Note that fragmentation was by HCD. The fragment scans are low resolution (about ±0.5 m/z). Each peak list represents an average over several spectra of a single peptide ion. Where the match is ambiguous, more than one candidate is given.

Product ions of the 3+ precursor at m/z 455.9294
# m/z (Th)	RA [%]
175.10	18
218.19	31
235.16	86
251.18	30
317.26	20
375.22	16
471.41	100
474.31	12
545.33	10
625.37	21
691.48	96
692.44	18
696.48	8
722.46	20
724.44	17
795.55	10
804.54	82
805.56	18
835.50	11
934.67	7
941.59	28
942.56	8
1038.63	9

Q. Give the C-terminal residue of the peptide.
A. Lysine [K].

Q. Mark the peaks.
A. y2 (218.19) | y3 (317.26) | y7 (691.48) | y8 (804.54) | y9 (941.59) | y9^2 (471.41) | y10 (1038.63) | y7 13C (692.44) | y8 13C (805.56) | y9 13C (942.56)

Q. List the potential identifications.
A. TLLPHISSAEVAK
Chance of being right: 99%

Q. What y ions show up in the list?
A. y2, y3, y7, y8, y9 and y10.

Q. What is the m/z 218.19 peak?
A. The peak at m/z 218.19 is assigned to y2, which represents the last 2 residues (AK), charge 1+.